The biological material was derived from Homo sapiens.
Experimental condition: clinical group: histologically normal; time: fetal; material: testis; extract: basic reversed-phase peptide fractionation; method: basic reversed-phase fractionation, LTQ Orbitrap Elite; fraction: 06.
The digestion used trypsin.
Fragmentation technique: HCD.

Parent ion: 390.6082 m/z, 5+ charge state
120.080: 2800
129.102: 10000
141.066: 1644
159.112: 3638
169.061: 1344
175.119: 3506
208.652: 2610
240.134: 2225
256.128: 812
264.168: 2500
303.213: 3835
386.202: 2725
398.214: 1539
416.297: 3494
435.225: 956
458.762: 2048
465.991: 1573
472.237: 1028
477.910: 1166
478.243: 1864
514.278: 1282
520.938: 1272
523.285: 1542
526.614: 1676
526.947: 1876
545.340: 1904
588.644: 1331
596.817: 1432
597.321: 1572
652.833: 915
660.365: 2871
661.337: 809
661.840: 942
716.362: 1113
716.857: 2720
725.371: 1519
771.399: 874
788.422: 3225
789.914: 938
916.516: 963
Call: ANSVKQEFEKQDELKR
Match probability: 0.99
Modified residues: none; Elemental formula: C83H137N25O29; Precursor mass error: +1.6 ppm; Bonds covered: 13 of 15; From protein: Cullin-associated NEDD8-dissociated protein 1 (CAND1, Q86VP6); Position in protein: 1159-1174; Organism: Homo sapiens; Order not shown by the fragments: A1-N2, S3-V4
Marked peaks:
immonium F 120.080
b_2-17 169.061
y_1 175.119
y_3(2+) 208.652
y_4-18(2+) 264.168
y_2 303.213
y_6-17(2+) 386.202
y_9(3+) 398.214
y_3 416.297
y_7(2+) 458.762
y_8-18(2+) 514.278
y_8(2+) 523.285
y_12(3+) 526.614
y_12(3+) M+1 526.947
y_4 545.340
y_14(3+) 588.644
y_9(2+) 596.817
y_9(2+) M+1 597.321
y_5 660.365
y_10(2+) 661.337
y_10(2+) M+1 661.840
y_11-18(2+) 716.362
y_11-17(2+) 716.857
y_11(2+) 725.371
y_6-17 771.399
y_6 788.422
y_7 916.516